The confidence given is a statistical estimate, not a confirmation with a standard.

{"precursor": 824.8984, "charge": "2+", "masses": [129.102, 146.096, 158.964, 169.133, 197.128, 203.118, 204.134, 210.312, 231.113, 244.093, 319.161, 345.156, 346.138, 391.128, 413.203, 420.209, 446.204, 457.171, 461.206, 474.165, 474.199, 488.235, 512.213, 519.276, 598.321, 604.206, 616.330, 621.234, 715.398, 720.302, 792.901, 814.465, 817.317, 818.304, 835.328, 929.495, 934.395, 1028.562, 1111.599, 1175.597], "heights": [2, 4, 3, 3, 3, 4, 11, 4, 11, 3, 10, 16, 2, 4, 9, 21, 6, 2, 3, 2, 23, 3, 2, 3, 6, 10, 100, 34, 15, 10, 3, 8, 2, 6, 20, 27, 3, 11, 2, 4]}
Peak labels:
mz,ion
129.102,y1-H2O+
146.096,a1+
169.133,internal-VP-CO
197.128,internal-VP
203.118,a2+
204.134,y2+
231.113,b2+
244.093,internal-NE
319.161,y3+
345.156,b3+
391.128,internal-NEM(+15.99)
413.203,internal-PVTD
420.209,y4+
446.204,a4+
457.171,b4-NH3+
461.206,internal-M(+15.99)VDV
474.199,b4+
519.276,y5+
598.321,y6-H2O+
604.206,b5-NH3+
616.330,y6+
621.234,b5+
715.398,y7+
720.302,b6+
792.901,parent-CH4SO++
814.465,y8+
817.317,b7-H2O+
818.304,b7-NH3+
835.328,b7+
929.495,y9+
934.395,b8+
1028.562,y10+
1111.599,y11-CH4SO+
1175.597,y11+
Candidate sequences: {"(+26.02)-FGNEM(+15.99)VDVVPVTDGK": "80%"}
Observed mass: 1647.782 Da

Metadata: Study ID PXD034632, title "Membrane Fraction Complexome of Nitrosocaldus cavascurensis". This sample is of Candidatus Nitrosocaldus cavascurensis origin. Sample details: material: cell membrane fraction; medium: freshwater medium with 1 mM ammonium chloride and 1 mM pyruvate; setting: bioreactor batch culture at 68 °C, pH 7.0; extract: n-dodecyl-beta-D-maltoside solubilized membrane proteins, blue-native PAGE gel bands. Protein digestion was performed with trypsin. The instrument was Q Exactive HF. The software merged each recognised isotope cluster into one peak at charge 1.